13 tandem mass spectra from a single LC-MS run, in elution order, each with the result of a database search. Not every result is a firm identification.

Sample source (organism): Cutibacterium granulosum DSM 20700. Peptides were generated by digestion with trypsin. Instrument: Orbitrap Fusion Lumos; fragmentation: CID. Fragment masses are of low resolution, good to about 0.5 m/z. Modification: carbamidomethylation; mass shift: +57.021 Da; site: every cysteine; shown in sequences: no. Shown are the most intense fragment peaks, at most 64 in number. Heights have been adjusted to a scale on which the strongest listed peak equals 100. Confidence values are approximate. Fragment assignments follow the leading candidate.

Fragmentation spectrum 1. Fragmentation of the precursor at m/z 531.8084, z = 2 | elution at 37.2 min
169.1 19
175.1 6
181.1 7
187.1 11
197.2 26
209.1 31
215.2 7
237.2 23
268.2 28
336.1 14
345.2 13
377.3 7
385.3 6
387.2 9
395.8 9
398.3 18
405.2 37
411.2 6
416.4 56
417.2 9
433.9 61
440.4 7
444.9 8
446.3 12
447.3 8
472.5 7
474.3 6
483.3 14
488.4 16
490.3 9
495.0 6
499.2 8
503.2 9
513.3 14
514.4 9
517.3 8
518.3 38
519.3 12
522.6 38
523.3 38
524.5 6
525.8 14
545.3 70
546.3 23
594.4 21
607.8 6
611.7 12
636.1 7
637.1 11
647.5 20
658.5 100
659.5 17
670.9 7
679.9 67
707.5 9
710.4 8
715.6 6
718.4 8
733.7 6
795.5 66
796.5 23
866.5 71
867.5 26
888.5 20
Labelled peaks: 175.1 is y1, 345.2 is y3, 416.4 is y4, 545.3 is y5, 658.5 is y6, 795.5 is y7, 866.5 is y8, 433.9 is y8(2+), 483.3 is y9(2+), 197.2 is b2, 268.2 is b3, 405.2 is b4, 518.3 is b5, 647.5 is b6, 718.4 is b7, 888.5 is b9, 387.2 is b4-18, 169.1 is a2, 377.3 is a4, 398.3 is y4-18 or y7(2+), 522.6 is parent-18(2+), 417.2 is y4 iso1, 519.3 is b5 iso1, 546.3 is y5 iso1, 659.5 is y6 iso1, 796.5 is y7 iso1, 867.5 is y8 iso1
Top hit: PVAHLEAGLR 0.99
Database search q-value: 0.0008

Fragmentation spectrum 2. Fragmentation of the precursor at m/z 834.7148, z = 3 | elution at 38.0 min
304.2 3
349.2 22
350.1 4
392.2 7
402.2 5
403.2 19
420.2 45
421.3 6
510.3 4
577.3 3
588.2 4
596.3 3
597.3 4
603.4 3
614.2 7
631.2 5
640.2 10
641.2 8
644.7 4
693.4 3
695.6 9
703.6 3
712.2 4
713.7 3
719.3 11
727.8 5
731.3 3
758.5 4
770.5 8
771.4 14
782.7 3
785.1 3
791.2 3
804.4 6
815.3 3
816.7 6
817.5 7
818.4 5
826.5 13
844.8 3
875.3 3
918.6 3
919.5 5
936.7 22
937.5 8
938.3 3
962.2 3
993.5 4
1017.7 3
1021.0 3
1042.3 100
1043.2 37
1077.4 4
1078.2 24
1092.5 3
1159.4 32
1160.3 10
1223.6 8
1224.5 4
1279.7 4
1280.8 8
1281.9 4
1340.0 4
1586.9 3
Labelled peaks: 693.4 is y6, 918.6 is y8, 510.3 is y9(2+), 1279.7 is y11, 640.2 is y11(2+), 936.7 is y16(2+), 993.5 is y17(2+), 1042.3 is y18(2+), 1159.4 is y20(2+), 349.2 is b3, 420.2 is b4, 631.2 is b6, 1223.6 is b11, 804.4 is y7-17, 402.2 is b4-18, 403.2 is b4-17, 614.2 is b6-17, 350.1 is b3 iso1, 421.3 is b4 iso1, 1224.5 is b11 iso1
Top hit: GQYAPNPCGYDPYTPQQVGHPR 0.90
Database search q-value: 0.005

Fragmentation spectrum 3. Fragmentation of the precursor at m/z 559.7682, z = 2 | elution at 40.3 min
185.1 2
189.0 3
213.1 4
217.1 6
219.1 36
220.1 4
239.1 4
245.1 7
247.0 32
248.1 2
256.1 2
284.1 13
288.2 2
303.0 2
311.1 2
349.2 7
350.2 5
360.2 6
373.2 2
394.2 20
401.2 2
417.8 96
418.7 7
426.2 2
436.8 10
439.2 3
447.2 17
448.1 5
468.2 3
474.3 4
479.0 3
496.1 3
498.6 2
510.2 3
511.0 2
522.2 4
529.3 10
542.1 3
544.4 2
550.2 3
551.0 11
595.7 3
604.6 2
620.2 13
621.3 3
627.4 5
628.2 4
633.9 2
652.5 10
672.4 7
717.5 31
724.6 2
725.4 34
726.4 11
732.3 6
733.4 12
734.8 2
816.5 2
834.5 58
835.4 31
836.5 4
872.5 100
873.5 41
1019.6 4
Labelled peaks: 303.0 is y3, 360.2 is y4, 447.2 is y5, 725.4 is y7, 872.5 is y8, 436.8 is y8(2+), 1019.6 is y9, 247.0 is b2, 394.2 is b3, 672.4 is b5, 816.5 is b7, 544.4 is y6-18, 219.1 is a2, 529.3 is a4, 551.0 is parent-18(2+), 448.1 is y5 iso1, 726.4 is y7 iso1
Top hit: VFFYDSGGAR 0.99
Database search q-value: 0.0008

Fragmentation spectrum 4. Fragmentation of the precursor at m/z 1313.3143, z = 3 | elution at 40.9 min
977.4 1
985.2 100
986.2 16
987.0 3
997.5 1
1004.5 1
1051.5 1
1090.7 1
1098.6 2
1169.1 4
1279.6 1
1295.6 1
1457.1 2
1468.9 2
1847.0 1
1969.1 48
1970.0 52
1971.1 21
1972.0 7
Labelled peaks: none made
Top hit: AVREIGM(ox)LDDEIVPTSGDATAESHGVPN(deam)MAGVTVLGRR 0.40; or AVREIGMLDDEIVPTSGDATAESHGVPN(deam)M(ox)AGVTVLGRR 0.10

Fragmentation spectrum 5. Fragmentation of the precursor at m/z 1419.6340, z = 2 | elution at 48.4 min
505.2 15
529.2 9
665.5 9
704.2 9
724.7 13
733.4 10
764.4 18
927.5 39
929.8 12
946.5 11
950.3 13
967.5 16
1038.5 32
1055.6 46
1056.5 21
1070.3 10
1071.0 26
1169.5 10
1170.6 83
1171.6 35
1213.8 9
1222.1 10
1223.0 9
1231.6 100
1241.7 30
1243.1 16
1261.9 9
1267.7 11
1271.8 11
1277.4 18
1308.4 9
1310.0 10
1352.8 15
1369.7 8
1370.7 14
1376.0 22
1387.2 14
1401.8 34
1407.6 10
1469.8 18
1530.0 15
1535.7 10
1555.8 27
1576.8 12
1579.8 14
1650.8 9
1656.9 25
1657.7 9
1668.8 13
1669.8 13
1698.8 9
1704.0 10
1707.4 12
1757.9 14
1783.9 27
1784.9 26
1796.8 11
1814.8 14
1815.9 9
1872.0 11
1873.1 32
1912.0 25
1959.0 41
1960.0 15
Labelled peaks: 764.4 is y6, 927.5 is y7, 1055.6 is y8, 1170.6 is y9, 1241.7 is y10, 1369.7 is y11, 1555.8 is y13, 1656.9 is y14, 1757.9 is y15, 1814.8 is y16, 1872.0 is y17, 1959.0 is y18, 1231.6 is y23(2+), 1310.0 is y25(2+), 733.4 is b8, 967.5 is b10, 1469.8 is b16, 1668.8 is b18, 1783.9 is b19, 1912.0 is b20, 1579.8 is b17-18, 1650.8 is b18-18, 1056.5 is y8 iso1, 1171.6 is y9 iso1, 1657.7 is y14 iso1, 1669.8 is b18 iso1, 1784.9 is b19 iso1, 1815.9 is y16 iso1, 1960.0 is y18 iso1
Top hit: GYGVPATSFSGGTTGEQAN(deam)QYCVQETK 0.80; or GYGVPATSFSGGTTGEQANQ(deam)YCVQETK 0.20

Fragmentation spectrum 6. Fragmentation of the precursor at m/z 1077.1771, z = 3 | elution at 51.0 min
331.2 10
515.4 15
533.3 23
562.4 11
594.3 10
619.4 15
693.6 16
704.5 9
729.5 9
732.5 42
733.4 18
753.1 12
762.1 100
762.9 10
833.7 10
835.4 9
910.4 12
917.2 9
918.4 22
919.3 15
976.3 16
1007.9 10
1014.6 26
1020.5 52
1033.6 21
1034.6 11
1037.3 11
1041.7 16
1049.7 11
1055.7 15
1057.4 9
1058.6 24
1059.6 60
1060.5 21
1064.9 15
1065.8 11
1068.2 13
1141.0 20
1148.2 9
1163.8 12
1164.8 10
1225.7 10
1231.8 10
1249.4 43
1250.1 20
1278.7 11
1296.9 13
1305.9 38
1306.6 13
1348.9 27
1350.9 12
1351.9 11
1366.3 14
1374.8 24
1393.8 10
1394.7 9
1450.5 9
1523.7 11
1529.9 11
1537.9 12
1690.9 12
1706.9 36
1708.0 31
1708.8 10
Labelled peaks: 331.2 is y2, 533.3 is y4, 693.6 is y10(2+), 762.1 is y11(2+), 918.4 is y14(2+), 976.3 is y15(2+), 1033.6 is y16(2+), 1148.2 is y18(2+), 1249.4 is y20(2+), 1305.9 is y21(2+), 1529.9 is y25(2+), 1020.5 is y25(3+), 619.4 is b6, 732.5 is b7, 833.7 is b8, 1163.8 is b11, 1278.7 is b12, 1393.8 is b13, 1706.9 is b16, 1055.7 is b19(2+), 1348.9 is b23(2+), 515.4 is y4-18, 704.5 is a7 or b19(3+), 733.4 is b7 iso1, 1164.8 is b11 iso1, 1394.7 is b13 iso1, 1708.0 is b16 iso1
Top hit: GLPLTHITTNDDDVVDHHEWVWDSDRR picked at isotope +1 0.75; or GLPLTHITTN(deam)DDDVVDHHEWVWDSDRR 0.25

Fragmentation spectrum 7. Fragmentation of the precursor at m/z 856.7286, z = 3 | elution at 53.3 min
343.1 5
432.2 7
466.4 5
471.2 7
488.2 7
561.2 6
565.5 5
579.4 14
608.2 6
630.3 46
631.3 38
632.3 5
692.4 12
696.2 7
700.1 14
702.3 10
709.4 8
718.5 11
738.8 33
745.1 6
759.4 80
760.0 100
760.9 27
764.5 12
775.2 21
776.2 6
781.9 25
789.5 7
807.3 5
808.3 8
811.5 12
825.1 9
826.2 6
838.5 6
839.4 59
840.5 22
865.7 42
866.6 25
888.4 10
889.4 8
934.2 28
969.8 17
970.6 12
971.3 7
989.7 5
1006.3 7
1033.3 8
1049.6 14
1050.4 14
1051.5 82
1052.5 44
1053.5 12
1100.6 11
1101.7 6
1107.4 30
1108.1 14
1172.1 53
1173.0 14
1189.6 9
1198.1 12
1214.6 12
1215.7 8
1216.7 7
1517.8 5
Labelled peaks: 630.3 is y4, 1214.6 is y9, 1517.8 is y11, 759.4 is y11(2+), 865.7 is y13(2+), 934.2 is y14(2+), 969.8 is y15(2+), 1049.6 is y16(2+), 700.1 is y16(3+), 1107.4 is y17(2+), 738.8 is y17(3+), 471.2 is b4, 702.3 is b6, 839.4 is b7, 811.5 is a7, 1051.5 is b9 or b17(2+), 840.5 is b7 iso1, 1215.7 is y9 iso1
Top hit: IIEN(deam)CAHPDFRPMLQDYYER 0.75; or IIENCAHPDFRPMLQ(deam)DYYER 0.20

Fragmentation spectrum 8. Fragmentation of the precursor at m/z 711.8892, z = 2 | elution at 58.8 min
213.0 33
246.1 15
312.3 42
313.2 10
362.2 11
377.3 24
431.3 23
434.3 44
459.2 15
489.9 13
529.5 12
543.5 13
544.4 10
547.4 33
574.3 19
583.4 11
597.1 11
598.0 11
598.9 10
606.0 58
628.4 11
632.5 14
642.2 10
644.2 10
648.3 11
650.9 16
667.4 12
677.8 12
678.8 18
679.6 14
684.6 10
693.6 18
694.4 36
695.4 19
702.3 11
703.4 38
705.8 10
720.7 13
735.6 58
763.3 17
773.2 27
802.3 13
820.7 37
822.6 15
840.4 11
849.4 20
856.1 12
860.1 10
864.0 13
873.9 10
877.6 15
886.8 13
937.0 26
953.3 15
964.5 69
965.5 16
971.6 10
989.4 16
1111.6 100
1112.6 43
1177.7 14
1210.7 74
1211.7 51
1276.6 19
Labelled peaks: 377.3 is y3, 434.3 is y4, 547.4 is y5, 648.3 is y6, 735.6 is y7, 849.4 is y8, 964.5 is y9, 1111.6 is y10, 1210.7 is y11, 606.0 is y11(2+), 213.0 is b2, 312.3 is b3, 459.2 is b4, 574.3 is b5, 1177.7 is b11, 1276.6 is b12, 971.6 is b9-18, 431.3 is a4, 965.5 is y9 iso1, 1112.6 is y10 iso1, 1211.7 is y11 iso1
Top hit: VIVFN(deam)NSTLGMVK 0.98
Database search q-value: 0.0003

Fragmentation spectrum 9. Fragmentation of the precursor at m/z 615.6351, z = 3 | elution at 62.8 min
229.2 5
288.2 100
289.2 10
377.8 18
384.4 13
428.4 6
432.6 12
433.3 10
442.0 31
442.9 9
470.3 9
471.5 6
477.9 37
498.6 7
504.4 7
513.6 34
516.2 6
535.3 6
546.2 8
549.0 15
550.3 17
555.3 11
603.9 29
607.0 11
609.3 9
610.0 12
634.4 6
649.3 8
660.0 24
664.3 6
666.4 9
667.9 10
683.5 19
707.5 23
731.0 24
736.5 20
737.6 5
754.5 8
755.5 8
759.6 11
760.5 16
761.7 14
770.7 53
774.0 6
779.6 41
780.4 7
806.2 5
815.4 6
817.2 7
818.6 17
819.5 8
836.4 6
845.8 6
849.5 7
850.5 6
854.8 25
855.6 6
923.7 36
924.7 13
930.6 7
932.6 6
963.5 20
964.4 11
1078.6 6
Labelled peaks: 288.2 is y2, 550.3 is y4, 736.5 is y5, 849.5 is y6, 963.5 is y7, 1078.6 is y8, 806.2 is y12(2+), 854.8 is y13(2+), 666.4 is b5, 384.4 is b6(2+), 442.0 is b7(2+), 498.6 is b8(2+), 555.3 is b9(2+), 779.6 is b12(2+), 770.7 is b12-18(2+) or b12-17(2+), 610.0 is parent-18(3+), 737.6 is y5 iso1, 964.4 is y7 iso1
Top hit: HPFFHTN(deam)NLWFDLR 0.80; or HPFFHTNN(deam)LWFDLR 0.20

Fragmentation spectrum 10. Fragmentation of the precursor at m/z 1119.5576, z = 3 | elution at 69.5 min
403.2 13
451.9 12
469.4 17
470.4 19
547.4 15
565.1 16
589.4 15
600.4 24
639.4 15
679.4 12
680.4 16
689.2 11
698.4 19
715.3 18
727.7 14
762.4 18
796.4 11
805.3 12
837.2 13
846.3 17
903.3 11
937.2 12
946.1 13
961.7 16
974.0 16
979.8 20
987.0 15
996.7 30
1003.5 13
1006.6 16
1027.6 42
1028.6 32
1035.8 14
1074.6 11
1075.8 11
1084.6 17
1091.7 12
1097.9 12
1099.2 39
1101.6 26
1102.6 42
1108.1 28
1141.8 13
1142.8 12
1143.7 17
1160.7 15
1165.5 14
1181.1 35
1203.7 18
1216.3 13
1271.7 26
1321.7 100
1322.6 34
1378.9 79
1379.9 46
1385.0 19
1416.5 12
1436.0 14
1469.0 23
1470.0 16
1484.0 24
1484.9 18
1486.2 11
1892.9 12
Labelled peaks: 589.4 is y6, 805.3 is y8, 403.2 is y8(2+), 1074.6 is y11, 1099.2 is y22(2+), 1181.1 is y23(2+), 1321.7 is y26(2+), 1378.9 is y27(2+), 1436.0 is y28(2+), 1486.2 is y29(2+), 600.4 is b6, 715.3 is b7, 996.7 is b10, 1385.0 is b27(2+), 469.4 is b5-18, 698.4 is b7-17
Top hit: GNLTTIDPLAYPDM(ox)VN(deam)AVTHAAGVITDSGGLQK 0.40

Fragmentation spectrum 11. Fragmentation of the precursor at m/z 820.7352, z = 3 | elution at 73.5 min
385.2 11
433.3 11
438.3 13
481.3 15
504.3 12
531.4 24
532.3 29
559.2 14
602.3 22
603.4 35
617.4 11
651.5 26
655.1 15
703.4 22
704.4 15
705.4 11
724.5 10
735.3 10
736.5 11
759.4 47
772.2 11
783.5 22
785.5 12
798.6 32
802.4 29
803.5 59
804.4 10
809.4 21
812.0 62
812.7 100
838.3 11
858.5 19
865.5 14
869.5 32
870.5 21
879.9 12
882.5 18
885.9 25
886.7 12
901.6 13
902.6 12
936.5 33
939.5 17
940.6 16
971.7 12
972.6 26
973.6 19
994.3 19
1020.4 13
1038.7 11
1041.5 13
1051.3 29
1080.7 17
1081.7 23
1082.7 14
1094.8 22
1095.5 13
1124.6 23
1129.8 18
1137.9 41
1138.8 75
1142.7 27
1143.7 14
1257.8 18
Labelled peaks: 532.3 is y4, 603.4 is y5, 803.5 is y7, 812.7 is y15(2+), 885.9 is y16(2+), 936.5 is y17(2+), 994.3 is y18(2+), 1051.3 is y19(2+), 1094.8 is y20(2+), 1137.9 is y21(2+), 759.4 is y21(3+), 785.5 is y7-18, 804.4 is y7 iso1
Top hit: GQSSNDTFPTAMHIAVVTAIN(deam)ER 0.45; or GQSSN(deam)DTFPTAMHIAVVTAINER 0.15

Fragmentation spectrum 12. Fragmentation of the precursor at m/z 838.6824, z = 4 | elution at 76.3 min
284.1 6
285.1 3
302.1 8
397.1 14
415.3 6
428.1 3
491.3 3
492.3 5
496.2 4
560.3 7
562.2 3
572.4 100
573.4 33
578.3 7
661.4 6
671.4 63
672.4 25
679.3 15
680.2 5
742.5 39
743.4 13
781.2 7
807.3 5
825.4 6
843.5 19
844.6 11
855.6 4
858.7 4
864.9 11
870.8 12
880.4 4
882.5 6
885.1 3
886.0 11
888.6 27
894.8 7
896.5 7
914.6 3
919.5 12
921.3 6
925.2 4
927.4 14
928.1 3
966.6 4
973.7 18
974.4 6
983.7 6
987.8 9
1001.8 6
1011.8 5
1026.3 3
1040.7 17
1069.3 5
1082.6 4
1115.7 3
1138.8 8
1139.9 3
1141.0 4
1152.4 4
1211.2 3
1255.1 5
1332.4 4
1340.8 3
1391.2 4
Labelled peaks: 572.4 is y5, 671.4 is y6, 742.5 is y7, 843.5 is y8, 914.6 is y9, 302.1 is b3, 415.3 is b4, 578.3 is b5, 679.3 is b6, 1082.6 is b20(2+), 870.8 is b25(3+), 1340.8 is b26(2+), 927.4 is b27(3+), 825.4 is y8-18, 896.5 is y9-18, 973.7 is y28-18(3+), 284.1 is b3-18, 397.1 is b4-18, 560.3 is b5-18, 661.4 is b6-18, 888.6 is b16-18(2+), 919.5 is y27-18(3+) or y27-17(3+), 573.4 is y5 iso1, 672.4 is y6 iso1, 680.2 is b6 iso1, 743.4 is y7 iso1, 844.6 is y8 iso1
Top hit: DVSIYTGPITLMHDIHDAAIDASATAVPNLTK picked at isotope +1 0.90
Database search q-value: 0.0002

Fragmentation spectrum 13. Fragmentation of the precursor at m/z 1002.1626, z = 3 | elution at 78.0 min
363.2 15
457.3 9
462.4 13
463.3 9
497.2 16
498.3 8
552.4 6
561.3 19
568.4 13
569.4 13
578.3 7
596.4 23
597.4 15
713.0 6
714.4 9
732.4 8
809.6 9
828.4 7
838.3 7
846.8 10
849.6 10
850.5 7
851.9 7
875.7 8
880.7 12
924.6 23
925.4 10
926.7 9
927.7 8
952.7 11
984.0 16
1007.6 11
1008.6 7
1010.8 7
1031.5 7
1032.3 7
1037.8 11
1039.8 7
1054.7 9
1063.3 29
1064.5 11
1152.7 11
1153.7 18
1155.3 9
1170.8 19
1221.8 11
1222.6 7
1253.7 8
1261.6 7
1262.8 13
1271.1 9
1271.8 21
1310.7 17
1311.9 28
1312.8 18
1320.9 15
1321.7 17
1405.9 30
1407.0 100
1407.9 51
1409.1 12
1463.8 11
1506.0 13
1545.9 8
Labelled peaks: 363.2 is y3, 462.4 is y4, 809.6 is y7, 924.6 is y8, 1152.7 is y10, 1253.7 is y11, 1310.7 is y12, 1170.8 is y23(2+), 1007.6 is b9, 875.7 is b17(2+), 1221.8 is b23(2+), 1271.1 is b24(2+), 1320.9 is b25(2+), 732.4 is b6-18, 1311.9 is b25-18(2+), 1405.9 is b27-18(2+), 561.3 is y5 or b11(2+), 925.4 is y8 iso1, 1008.6 is b9 iso1
Top hit: DLDRYSSAVGGELSELGTDLDTFVVSTR picked at isotope +2 0.90
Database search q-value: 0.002